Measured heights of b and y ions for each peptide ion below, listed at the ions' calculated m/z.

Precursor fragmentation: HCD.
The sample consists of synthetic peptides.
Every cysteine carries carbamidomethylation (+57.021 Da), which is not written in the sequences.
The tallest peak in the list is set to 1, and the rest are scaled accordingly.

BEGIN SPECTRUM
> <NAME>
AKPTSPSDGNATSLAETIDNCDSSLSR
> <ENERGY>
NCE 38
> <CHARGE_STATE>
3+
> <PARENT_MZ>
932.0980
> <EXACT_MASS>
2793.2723
mz & rel. int. & assignment \\
175.119 & 0.518 & y1 \\
200.139 & 0.290 & b2 \\
243.140 & 0.027 & b5²⁺ \\
262.151 & 0.233 & y2 \\
375.235 & 0.168 & y3 \\
462.267 & 0.167 & y4 \\
478.228 & 0.056 & b10²⁺ \\
485.272 & 0.076 & b5 \\
513.746 & 0.117 & b11²⁺ \\
549.299 & 1.000 & y5 \\
607.786 & 0.031 & b13²⁺ \\
664.326 & 0.304 & y6 \\
664.328 & 0.304 & b14²⁺ \\
784.384 & 0.083 & b8 \\
824.357 & 0.332 & y7 \\
841.405 & 0.047 & b9 \\
938.400 & 0.916 & y8 \\
955.448 & 0.113 & b10 \\
1026.485 & 0.105 & b11 \\
1053.427 & 0.990 & y9 \\
1127.533 & 0.080 & b12 \\
1166.511 & 0.408 & y10 \\
1214.565 & 0.079 & b13 \\
1267.558 & 0.342 & y11 \\
1396.601 & 0.234 & y12 \\
1467.638 & 0.215 & y13 \\
1667.754 & 0.035 & y15 \\
END SPECTRUM

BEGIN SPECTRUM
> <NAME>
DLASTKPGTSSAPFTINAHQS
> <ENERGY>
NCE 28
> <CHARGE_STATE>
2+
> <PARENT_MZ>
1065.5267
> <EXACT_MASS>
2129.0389
mz & rel. int. & assignment \\
229.118 & 0.200 & b2 \\
234.108 & 0.082 & y2 \\
300.155 & 0.467 & b3 \\
371.167 & 0.606 & y3 \\
387.187 & 0.206 & b4 \\
442.204 & 0.234 & y4 \\
488.235 & 0.211 & b5 \\
556.247 & 0.397 & y5 \\
616.330 & 0.213 & b6 \\
669.331 & 0.093 & y6 \\
713.383 & 0.085 & b7 \\
757.865 & 0.128 & y15²⁺ \\
770.379 & 0.196 & y7 \\
821.913 & 0.396 & y16²⁺ \\
871.452 & 0.084 & b9 \\
872.437 & 0.230 & y17²⁺ \\
880.447 & 0.197 & b18²⁺ \\
915.953 & 0.259 & y18²⁺ \\
948.976 & 0.600 & b19²⁺ \\
951.471 & 0.208 & y19²⁺ \\
1008.013 & 0.616 & y20²⁺ \\
1013.005 & 1.000 & b20²⁺ \\
1014.500 & 0.665 & y9 \\
1085.537 & 0.101 & y10 \\
1116.553 & 0.303 & b12 \\
1172.569 & 0.106 & y11 \\
1514.723 & 0.560 & y15 \\
END SPECTRUM

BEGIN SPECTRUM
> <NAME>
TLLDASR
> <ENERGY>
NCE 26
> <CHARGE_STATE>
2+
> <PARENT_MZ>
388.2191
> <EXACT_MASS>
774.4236
mz & rel. int. & assignment \\
175.119 & 0.029 & y1 \\
215.139 & 0.280 & b2 \\
262.151 & 0.014 & y2 \\
281.153 & 0.018 & y5²⁺ \\
328.223 & 0.009 & b3 \\
333.188 & 0.217 & y3 \\
337.695 & 0.008 & y6²⁺ \\
443.250 & 0.002 & b4 \\
448.215 & 0.306 & y4 \\
561.299 & 1.000 & y5 \\
674.383 & 0.044 & y6 \\
END SPECTRUM

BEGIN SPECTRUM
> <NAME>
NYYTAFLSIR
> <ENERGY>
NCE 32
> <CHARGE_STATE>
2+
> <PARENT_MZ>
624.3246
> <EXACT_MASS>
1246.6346
mz & rel. int. & assignment \\
175.119 & 0.072 & y1 \\
278.114 & 0.276 & b2 \\
288.203 & 0.027 & y2 \\
375.235 & 0.116 & y3 \\
404.240 & 0.003 & y7²⁺ \\
441.177 & 0.212 & b3 \\
488.319 & 0.131 & y4 \\
542.225 & 0.016 & b4 \\
613.262 & 0.005 & b5 \\
635.388 & 0.302 & y5 \\
706.425 & 0.353 & y6 \\
760.330 & 0.003 & b6 \\
807.472 & 0.794 & y7 \\
970.536 & 1.000 & y8 \\
1133.599 & 0.019 & y9 \\
END SPECTRUM

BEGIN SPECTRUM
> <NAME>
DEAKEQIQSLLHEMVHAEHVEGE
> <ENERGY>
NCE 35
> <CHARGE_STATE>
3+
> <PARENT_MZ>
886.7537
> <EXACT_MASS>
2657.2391
mz & rel. int. & assignment \\
148.060 & 0.354 & y1 \\
205.082 & 0.111 & y2 \\
245.077 & 1.000 & b2 \\
316.114 & 0.439 & b3 \\
334.124 & 0.061 & y3 \\
433.193 & 0.115 & y4 \\
444.209 & 0.097 & b4 \\
515.246 & 0.072 & b9²⁺ \\
570.252 & 0.313 & y5 \\
573.251 & 0.371 & b5 \\
628.330 & 0.114 & b11²⁺ \\
699.294 & 0.101 & y6 \\
701.310 & 0.251 & b6 \\
702.304 & 0.221 & y12²⁺ \\
761.381 & 0.304 & b13²⁺ \\
770.332 & 0.194 & y7 \\
814.394 & 0.203 & b7 \\
815.388 & 0.099 & y14²⁺ \\
876.435 & 0.137 & b15²⁺ \\
907.390 & 0.297 & y8 \\
980.483 & 0.164 & b17²⁺ \\
1045.005 & 0.338 & b18²⁺ \\
1108.026 & 0.147 & y19²⁺ \\
1137.499 & 0.131 & y10 \\
1255.653 & 0.123 & b11 \\
1266.542 & 0.126 & y11 \\
END SPECTRUM